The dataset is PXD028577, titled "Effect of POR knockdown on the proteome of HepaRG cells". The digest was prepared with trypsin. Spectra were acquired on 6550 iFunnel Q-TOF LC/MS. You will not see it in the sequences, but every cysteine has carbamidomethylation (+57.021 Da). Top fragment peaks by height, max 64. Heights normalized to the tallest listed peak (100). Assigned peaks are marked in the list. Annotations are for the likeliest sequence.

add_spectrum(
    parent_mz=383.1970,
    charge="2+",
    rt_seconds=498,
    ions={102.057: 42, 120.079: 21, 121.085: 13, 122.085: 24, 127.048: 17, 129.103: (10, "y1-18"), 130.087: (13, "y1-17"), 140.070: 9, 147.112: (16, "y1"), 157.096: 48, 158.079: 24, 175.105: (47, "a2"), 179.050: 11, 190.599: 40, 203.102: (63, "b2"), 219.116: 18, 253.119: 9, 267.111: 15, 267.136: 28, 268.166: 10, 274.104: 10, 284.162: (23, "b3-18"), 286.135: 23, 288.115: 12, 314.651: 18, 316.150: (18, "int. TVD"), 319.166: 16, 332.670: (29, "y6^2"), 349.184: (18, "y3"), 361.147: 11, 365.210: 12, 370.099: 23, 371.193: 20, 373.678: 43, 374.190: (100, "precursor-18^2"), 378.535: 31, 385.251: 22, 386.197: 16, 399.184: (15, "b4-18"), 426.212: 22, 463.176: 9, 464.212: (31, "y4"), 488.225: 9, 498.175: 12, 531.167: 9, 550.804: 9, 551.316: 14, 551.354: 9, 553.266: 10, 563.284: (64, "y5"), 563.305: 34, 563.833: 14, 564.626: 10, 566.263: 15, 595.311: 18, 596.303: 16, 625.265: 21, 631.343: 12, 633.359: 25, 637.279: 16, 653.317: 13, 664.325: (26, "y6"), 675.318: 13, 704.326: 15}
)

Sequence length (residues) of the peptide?
It contains 7 residues.

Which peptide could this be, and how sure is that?
1. TTVDAMK: probable, 90%

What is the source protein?
Charged multivesicular body protein 5 (CHMP5, Q9NZZ3), residues 104 to 110.

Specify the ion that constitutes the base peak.
The signal at m/z 374.190 corresponds to precursor-18^2, namely the whole peptide after loss of water.